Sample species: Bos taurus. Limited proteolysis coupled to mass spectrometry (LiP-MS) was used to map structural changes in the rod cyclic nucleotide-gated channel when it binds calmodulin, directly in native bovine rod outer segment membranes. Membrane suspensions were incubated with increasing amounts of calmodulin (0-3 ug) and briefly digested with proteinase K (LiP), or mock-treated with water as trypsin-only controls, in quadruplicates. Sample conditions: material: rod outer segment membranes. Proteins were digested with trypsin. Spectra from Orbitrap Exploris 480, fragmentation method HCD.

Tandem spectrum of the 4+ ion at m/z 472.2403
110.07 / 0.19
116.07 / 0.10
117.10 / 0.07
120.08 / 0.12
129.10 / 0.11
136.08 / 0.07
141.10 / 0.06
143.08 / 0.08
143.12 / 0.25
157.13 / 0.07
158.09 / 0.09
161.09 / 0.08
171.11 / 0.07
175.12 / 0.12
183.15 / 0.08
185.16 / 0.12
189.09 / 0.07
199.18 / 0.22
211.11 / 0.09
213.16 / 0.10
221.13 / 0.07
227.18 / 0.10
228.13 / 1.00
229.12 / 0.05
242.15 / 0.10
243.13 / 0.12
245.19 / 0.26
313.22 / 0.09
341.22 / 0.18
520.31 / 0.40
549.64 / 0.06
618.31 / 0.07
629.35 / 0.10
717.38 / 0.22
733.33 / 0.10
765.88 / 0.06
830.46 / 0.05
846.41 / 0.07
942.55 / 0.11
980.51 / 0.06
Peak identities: y1 +R = 175.12, y5 = 629.35, y8 +DVH = 980.51, y14++ = 765.88, b2 +AV = 171.11, y1-NH3 = 158.09, a2 = 143.12, immonium H = 110.07, immonium F = 120.08
Plausible peptides:
* AVNAGGEAHVDVHGIHFR | 80%
* anything else | 20%
Neutral mass: 1884.932 Da